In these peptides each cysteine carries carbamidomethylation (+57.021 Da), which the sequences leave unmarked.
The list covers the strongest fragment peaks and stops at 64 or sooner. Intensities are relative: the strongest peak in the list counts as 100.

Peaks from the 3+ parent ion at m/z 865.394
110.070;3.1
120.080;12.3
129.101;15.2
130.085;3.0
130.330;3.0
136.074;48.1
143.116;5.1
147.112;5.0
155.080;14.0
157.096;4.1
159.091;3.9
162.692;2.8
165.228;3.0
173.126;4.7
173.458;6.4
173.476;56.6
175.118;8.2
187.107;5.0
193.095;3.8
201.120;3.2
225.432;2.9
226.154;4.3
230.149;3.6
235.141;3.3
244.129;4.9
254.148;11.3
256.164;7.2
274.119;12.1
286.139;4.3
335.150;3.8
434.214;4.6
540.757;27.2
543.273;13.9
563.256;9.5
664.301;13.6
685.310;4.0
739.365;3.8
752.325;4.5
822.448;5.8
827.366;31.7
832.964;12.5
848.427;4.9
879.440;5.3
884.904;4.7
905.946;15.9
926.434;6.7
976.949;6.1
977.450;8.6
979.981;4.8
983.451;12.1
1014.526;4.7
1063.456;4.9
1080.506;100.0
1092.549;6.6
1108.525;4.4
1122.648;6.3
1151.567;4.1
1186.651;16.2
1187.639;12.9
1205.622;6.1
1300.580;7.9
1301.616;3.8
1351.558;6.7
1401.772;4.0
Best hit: GVVSWGYGCAEQGYPGVYTEVCR - high, 90%
PTMs: only the fixed ones
Chemical formula: C114H164N30O36S2
Matched intensity: 54%
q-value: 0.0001
Protein: trypsin (ROHU_037367, A0A498LY31)
Location: 2862-2884
Species: Labeo rohita
Measured neutral mass: 2593.160 Da
Order taken from the database: G1-V2, S4-Q12
Ions assigned: 129.101 -> a2, 136.074 -> imm. Y, 155.080 -> int PG, 157.096 -> b2, 159.091 -> imm. W, 175.118 -> y1, 187.107 -> int VS, 254.148 -> int PGV, 256.164 -> b3, 274.119 -> int SW, 335.150 -> y2, 434.214 -> y3, 540.757 -> y9++, 563.256 -> y4, 664.301 -> y5, 827.366 -> y6, 926.434 -> y7, 983.451 -> y8, 1080.506 -> y9, 1300.580 -> y11, 1351.558 -> b13

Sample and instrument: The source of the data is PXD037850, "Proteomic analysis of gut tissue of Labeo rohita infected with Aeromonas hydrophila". The biological material was derived from Labeo rohita. Experimental condition: material: intestine tissue; treatment: vehicle (PBS injection); time: 48 hours post infection. Enzyme used for proteolysis: trypsin. Instrument used: Orbitrap Fusion. Fragmentation used: HCD.